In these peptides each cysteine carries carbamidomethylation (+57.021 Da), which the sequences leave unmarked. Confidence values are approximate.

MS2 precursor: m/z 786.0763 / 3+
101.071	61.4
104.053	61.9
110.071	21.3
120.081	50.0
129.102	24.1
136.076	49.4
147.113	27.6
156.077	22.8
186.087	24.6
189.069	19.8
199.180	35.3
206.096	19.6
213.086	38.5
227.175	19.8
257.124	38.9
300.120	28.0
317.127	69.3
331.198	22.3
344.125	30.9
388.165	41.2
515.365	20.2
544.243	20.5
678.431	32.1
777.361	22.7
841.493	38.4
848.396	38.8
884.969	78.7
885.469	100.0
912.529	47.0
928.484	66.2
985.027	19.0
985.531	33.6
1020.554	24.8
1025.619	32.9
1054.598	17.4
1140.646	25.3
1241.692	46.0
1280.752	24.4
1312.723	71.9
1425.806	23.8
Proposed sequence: MGQALSPDMLATDLAYYLVRK
Certainty: very strong
Molecular formula: C105H170N26O31S2
Share of listed intensity explained: 79%
Protein: Argininosuccinate lyase (ASL, P04424)
Protein positions: 360-380
Organism: Homo sapiens
Precursor neutral mass: 2355.207 Da
Identified fragments:
101.071  imm Q
104.053  imm M
129.102  y(1)-H2O+
136.076  imm Y
147.113  y(1)+
186.087  int. GQ
189.069  b(2)+
213.086  int. PD
257.124  int. GQA
300.120  int. SPD
317.127  b(3)+
344.125  int. PDM
388.165  b(4)+
515.365  y(4)+
678.431  y(5)+
841.493  y(6)+
884.969  y(15)++
885.469  y(15)++ 13C
912.529  y(7)+
928.484  y(16)++
985.027  y(17)++
985.531  y(17)++ 13C
1020.554  y(18)++
1025.619  y(8)+
1140.646  y(9)+
1241.692  y(10)+
1312.723  y(11)+
1425.806  y(12)+

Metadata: The sample was prepared from Homo sapiens. Sample conditions: method: Q Exactive, LC-MS/MS. Fragmentation was done with HCD.